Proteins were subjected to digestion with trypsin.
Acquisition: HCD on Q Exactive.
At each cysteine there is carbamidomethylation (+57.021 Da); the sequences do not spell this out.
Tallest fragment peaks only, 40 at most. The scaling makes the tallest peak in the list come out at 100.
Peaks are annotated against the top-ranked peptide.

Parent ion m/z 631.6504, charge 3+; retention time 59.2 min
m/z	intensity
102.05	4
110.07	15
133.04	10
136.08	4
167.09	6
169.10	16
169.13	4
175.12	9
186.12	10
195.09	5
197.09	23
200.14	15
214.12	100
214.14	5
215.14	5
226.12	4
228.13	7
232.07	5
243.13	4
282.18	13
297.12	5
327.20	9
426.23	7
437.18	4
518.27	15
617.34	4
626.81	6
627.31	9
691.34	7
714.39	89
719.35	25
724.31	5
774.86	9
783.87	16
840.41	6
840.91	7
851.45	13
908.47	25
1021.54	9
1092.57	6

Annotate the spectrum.
  175.12 y1
  518.27 y6
  617.34 y7
  714.39 y8
  851.45 y9
  426.23 y9²⁺
  908.47 y10
  1021.54 y11
  626.81 y13²⁺
  719.35 y16²⁺
  783.87 y17²⁺
  840.41 y18²⁺
  214.12 b2
  327.20 b3
  774.86 y17-H2O²⁺
  197.09 b2-NH3
  186.12 a2
  167.09 internal-GH-CO
  195.09 internal-GH
  200.14 internal-NI-CO
  215.14 internal-IE-CO
  228.13 internal-NI
  232.07 internal-AC
  243.13 internal-IE
  102.05 imm. E
  110.07 imm. H
  133.04 imm. C(cam)
  627.31 y13²⁺ iso1
  840.91 y18²⁺ iso1

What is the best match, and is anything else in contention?
1. VNIEGGACALGHPVGASGAR: 0.99

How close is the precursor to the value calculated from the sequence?
Calculated m/z 631.6514 implies an error of -1.5 ppm.

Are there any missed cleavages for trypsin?
None.

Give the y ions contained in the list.
y1, y6, y7, y8, y9, y10, y11, y13, y16, y17 and y18.

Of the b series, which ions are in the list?
b2 and b3.